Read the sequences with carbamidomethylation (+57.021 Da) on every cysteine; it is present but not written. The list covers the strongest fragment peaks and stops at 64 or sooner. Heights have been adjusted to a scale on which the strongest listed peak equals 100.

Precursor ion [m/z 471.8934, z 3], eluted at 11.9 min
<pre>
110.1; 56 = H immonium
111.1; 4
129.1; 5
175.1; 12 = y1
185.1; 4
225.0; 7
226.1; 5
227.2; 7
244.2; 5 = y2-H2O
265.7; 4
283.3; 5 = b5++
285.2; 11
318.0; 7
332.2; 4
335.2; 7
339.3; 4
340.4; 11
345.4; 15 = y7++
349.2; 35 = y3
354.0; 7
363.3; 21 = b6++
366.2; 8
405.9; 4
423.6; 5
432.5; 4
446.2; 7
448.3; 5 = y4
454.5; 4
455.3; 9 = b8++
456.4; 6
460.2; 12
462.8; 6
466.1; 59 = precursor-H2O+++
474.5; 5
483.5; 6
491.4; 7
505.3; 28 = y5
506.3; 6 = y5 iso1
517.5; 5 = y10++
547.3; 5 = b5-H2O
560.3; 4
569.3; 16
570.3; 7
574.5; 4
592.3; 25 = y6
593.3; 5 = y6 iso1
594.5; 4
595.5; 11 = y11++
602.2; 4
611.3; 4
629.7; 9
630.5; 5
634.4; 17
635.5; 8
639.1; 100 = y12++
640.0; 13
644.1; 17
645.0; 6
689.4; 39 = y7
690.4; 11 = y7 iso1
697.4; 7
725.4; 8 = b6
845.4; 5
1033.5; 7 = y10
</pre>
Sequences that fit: {"HSRPSCPSGVSSR": "99%"}
Modifications: only the fixed ones
Calculated monoisotopic mass: 1412.6579 Da
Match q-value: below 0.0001
From protein: Uncharacterized protein (TGME49_234250, S8ETW5)
Measured neutral mass: 1412.658 Da

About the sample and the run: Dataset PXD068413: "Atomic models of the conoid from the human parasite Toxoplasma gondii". The analysed material came from Toxoplasma gondii. Digestion enzyme: trypsin. MS instrument: Orbitrap Eclipse. Fragment m/z values are accurate only to about 0.5.